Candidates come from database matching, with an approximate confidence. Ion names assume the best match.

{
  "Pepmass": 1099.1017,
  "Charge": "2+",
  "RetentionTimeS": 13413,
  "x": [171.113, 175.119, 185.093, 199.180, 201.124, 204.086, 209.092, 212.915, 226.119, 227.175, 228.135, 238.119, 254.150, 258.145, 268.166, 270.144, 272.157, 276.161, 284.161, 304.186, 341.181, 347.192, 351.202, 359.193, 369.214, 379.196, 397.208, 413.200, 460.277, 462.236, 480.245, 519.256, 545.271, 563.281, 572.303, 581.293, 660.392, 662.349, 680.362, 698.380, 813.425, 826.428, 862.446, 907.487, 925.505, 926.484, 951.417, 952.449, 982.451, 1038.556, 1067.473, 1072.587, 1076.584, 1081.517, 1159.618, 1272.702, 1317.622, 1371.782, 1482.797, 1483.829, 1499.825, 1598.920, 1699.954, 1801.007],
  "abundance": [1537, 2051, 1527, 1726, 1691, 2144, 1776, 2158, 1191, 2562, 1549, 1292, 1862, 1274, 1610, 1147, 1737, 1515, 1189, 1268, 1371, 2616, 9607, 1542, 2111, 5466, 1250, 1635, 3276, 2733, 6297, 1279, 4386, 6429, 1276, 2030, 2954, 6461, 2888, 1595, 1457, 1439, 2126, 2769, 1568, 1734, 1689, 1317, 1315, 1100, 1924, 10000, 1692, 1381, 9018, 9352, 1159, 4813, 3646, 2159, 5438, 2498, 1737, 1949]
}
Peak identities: {"y3": 347.192, "y4": 460.277, "y6": 660.392, "y8": 862.446, "y10": 1072.587, "y11": 1159.618, "y12": 1272.702, "y13": 1371.782, "y14": 1499.825, "y15": 1598.920, "y16": 1699.954, "y17": 1801.007, "b4": 397.208, "b7": 698.380, "b8": 826.428, "b9": 925.505, "y2-H2O": 258.145, "y14-NH3": 1482.797, "b2-H2O": 209.092, "b4-H2O": 379.196, "b5-H2O": 480.245, "b6-H2O": 581.293, "b7-H2O": 680.362, "b9-H2O": 907.487, "a4": 369.214, "int. GI": 171.113, "int. SP": 185.093, "int. IL-CO": 199.180, "int. TV": 201.124, "int. IL": 227.175, "int. VQ": 228.135, "int. PGI": 268.166}
ID: EPGITTVQVLSPLSDSILAEK
Match confidence: 0.99
Modified residues: none
Mass error: -0.0 ppm
Explained intensity: 59%
Bond coverage: 12 of 20
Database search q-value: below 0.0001
Residues whose order the peaks leave open: E1-I4, P12-L13, S14-D15, S16-I17, A19-K21

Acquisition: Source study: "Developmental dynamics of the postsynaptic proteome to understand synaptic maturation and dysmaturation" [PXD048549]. Species listed for the study: Callithrix jacchus and Mus musculus. Postsynaptic density purified by differential and sucrose gradient centrifugation; reduction, carboxymethylation, desalting, trypsin digestion; nano-LC C18 250 min gradient on Q Exactive HF-X, positive mode, top-10 data-dependent acquisition, label-free quantification. Experimental condition: health: normal; time: adult; extract: postsynaptic density fraction. Enzymatic digestion was performed using trypsin. Mass spectrometer Q Exactive HF-X, fragmentation HCD.